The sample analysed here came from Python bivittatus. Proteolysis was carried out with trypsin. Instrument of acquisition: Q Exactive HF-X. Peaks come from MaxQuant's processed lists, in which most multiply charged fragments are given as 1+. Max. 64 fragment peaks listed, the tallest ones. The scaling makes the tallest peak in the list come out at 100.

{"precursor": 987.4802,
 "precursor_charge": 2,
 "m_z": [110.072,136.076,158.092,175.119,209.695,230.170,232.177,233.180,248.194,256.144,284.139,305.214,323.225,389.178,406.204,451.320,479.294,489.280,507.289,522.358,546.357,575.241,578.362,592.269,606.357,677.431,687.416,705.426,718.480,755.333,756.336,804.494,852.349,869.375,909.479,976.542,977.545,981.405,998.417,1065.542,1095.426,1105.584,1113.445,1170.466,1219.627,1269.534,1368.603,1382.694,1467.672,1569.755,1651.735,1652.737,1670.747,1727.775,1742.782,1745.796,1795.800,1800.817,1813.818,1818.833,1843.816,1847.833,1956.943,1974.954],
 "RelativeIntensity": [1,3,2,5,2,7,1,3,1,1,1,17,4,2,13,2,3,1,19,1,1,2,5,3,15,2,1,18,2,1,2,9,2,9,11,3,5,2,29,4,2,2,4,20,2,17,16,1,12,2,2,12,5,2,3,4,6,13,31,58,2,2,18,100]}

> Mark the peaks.
175.12 [y1], 406.20 [y4], 592.27 [y6], 755.33 [y7], 869.38 [y8], 998.42 [y9], 1113.45 [y10], 1170.47 [y11], 1269.53 [y12], 1368.60 [y13], 1467.67 [y14], 507.29 [b1], 606.36 [b2], 705.43 [b3], 804.49 [b4], 976.54 [b6], 1105.58 [b7], 1219.63 [b8], 1382.69 [b9], 158.09 [y1-17], 389.18 [y4-17], 575.24 [y6-17], 852.35 [y8-17], 1095.43 [y10-18], 687.42 [b3-18], 479.29 [a1], 578.36 [a2], 677.43 [a3], 136.08 [immonium Y], 305.21 [cleaved tag]

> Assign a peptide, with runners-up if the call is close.
  (tmtpro)-W(ox)VVVGDENYGEGSSR: highly likely